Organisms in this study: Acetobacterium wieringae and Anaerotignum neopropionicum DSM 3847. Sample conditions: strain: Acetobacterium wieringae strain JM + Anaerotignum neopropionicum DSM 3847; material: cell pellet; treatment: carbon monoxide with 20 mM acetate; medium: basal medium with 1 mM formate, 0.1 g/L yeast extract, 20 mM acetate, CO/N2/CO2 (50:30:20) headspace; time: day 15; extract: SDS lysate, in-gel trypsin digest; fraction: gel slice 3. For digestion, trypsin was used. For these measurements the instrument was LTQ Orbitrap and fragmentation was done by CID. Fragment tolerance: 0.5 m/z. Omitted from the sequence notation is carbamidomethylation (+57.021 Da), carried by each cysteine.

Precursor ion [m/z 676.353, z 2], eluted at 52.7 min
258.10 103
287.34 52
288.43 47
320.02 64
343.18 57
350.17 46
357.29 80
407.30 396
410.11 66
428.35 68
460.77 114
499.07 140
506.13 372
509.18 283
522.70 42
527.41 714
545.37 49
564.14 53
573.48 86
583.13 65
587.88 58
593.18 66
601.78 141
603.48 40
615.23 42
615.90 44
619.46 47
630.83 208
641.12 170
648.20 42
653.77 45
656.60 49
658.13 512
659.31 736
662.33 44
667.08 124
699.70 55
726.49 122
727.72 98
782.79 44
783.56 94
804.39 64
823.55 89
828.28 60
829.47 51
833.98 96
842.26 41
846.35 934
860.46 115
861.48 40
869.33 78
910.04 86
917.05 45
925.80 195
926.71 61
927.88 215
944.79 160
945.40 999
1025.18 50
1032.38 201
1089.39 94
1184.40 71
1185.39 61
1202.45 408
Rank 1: VLNDSFGLVSGLM (0.99)
Calculated mass: 1350.6853 Da | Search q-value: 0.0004 | Observed mass: 1350.691 Da | Order not fixed by the main ion series: V1-L8
Labelled peaks:
mz,ion
320.02,y3+
506.13,y5+
648.20,a6+
658.13,b6-H2O+
667.08,p-H2O++
828.28,b8-H2O+
846.35,b8+
945.40,b9+
1032.38,b10+
1089.39,b11+
1202.45,b12+